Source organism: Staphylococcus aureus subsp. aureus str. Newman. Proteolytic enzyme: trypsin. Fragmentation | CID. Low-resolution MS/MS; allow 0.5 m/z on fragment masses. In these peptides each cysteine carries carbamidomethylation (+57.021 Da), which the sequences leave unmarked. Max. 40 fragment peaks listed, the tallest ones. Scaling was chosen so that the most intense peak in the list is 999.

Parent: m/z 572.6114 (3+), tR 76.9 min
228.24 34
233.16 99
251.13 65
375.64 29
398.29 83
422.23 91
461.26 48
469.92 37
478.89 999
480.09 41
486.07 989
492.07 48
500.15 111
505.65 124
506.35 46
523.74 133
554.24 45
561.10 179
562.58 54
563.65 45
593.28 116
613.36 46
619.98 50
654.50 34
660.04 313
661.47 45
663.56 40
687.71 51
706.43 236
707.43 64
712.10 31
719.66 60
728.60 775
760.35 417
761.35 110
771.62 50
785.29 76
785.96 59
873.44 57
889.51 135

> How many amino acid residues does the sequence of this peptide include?
Length: 14 residues.

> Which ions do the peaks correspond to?
y8^2 478.89
y12^3 486.07
y12^2 728.60
b6 760.35
y11^2 660.04
y6 706.43
y13^3 523.74
b8^2 505.65
y5 593.28
b6 M+1 761.35
a2 233.16
y7^2 422.23
b3 398.29
y6 M+1 707.43
b7 873.44
b10^2 619.98
y4-NH3 461.26
b11^2 663.56
b12^2 712.10

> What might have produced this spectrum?
FIHCSDLHLDSPFK [very high, 99%]

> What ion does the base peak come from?
The ion observed at m/z 478.89 is y8^2. It represents the last 8 residues (LHLDSPFK), charge 2+.